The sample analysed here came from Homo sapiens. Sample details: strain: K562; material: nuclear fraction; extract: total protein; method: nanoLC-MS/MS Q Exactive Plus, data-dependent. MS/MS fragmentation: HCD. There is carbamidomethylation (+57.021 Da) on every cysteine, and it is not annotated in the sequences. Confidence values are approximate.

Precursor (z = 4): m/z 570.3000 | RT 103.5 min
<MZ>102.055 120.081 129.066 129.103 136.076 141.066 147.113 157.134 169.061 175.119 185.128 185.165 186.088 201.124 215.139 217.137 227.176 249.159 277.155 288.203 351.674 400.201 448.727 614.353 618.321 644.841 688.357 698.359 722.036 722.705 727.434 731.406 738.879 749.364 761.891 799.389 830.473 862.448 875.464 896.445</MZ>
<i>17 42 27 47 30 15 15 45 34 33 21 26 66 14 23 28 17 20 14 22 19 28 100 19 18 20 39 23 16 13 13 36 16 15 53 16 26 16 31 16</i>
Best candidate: IMAVRGQFSTDELVAEVEKR
Confidence: 90%
Explained intensity: 27%
Measured neutral mass: 2277.171 Da
Residues whose order the peaks leave open: I1-Q7, T10-L13, A15-K19
Assigned peaks: [(102.055, "imm(E)"), (120.081, "imm(F)"), (175.119, "y1"), (217.137, "a2"), (644.841, "y11 2+"), (688.357, "y12 2+"), (731.406, "y6"), (761.891, "y13 2+"), (830.473, "y7")]